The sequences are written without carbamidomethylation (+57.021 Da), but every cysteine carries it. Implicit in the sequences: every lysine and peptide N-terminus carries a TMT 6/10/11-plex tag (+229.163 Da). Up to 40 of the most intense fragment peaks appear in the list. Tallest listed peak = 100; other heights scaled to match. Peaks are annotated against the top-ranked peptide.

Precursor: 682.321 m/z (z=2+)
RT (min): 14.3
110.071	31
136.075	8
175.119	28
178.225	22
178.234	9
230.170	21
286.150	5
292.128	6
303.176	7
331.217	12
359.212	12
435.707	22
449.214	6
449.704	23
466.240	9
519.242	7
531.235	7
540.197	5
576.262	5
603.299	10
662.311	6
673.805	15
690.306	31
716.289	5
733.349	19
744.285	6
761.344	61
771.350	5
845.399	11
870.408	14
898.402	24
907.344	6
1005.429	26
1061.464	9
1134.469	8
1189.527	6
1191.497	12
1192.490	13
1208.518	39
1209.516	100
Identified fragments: b5 (761.344), immonium H (110.071), b4 (690.306), y1 (175.119), y8 (1005.429), b6 (898.402), b6^2 (449.704), cleaved tag (230.170), a5 (733.349), prec-NH3^2 (673.805), a6 (870.408), b1 (359.212), a1 (331.217), y7 (845.399), y4 (603.299), b7 (1061.464), y3 (466.240), immonium Y (136.075), b7^2 (531.235), y2 (303.176), b2 (519.242), a4 (662.311), b8 (1189.527), int. YQ (292.128), y3-NH3 (449.214), y6-NH3 (771.350), y2-NH3 (286.150), b3 (576.262)
Top candidate: ECGNAHYQR, 99%
Modified residues: only the fixed ones | Molecular formula: C53[13C]4H87N18[15N]O18S | Monoisotopic mass: 1362.6302 Da | Share of listed intensity explained: 63% | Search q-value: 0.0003 | Neutral mass: 1362.627 Da

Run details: Derived from Rattus norvegicus. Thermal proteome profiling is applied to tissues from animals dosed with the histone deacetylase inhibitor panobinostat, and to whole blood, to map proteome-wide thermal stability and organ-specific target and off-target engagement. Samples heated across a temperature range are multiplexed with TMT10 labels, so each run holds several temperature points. The digestion used trypsin. Acquired on Q Exactive with HCD.